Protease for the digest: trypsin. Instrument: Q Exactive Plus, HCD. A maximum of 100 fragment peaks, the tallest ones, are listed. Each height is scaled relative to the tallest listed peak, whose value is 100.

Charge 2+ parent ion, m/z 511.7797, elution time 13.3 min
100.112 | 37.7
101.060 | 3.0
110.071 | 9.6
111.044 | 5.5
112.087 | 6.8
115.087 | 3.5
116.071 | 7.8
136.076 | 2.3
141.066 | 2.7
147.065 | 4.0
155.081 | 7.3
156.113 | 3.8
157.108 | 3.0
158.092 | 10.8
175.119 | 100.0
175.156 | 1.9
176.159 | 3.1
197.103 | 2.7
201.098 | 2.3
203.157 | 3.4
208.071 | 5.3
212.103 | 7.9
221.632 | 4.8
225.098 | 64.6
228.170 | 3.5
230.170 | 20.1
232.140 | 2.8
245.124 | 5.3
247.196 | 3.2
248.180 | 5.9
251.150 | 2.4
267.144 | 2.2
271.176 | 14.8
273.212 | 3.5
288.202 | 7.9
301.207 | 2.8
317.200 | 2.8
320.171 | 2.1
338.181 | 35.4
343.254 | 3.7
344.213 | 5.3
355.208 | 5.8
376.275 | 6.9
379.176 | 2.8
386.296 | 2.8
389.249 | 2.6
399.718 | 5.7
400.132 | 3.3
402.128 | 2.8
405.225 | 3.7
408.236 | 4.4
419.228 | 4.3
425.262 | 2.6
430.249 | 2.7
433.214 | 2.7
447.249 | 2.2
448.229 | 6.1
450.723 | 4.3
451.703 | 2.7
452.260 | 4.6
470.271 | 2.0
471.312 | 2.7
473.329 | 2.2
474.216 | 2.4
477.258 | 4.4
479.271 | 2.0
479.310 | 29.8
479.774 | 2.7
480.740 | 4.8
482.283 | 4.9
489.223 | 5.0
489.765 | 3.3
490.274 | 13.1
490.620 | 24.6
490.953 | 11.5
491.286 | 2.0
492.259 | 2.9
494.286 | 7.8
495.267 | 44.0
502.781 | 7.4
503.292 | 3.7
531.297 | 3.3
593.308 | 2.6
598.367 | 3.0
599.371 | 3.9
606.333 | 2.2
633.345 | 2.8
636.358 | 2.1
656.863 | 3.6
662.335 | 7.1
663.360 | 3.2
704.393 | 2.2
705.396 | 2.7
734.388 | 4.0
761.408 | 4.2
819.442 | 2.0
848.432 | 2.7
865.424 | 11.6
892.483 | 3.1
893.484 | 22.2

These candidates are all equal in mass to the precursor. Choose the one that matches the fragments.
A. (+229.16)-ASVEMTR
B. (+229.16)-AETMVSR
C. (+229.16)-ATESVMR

Answer: B
Matched b and y fragment ions: 3 for A, 9 for B and 6 for C.

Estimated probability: 0.98
Identified fragments:
- 175.119: y1 +R
- 492.259: y4 +MVS
- 593.308: y5 +T
- 301.207: b1 +(+229.16)-A
- 430.249: b2 +E
- 531.297: b3 +T
- 662.335: b4 +M
- 761.408: b5 +V
- 848.432: b6 +S
- 157.108: y1-H2O
- 158.092: y1-NH3
- 245.124: y2-NH3
- 273.212: a1
- 112.087: immonium R-NH3
- 230.170: whole tag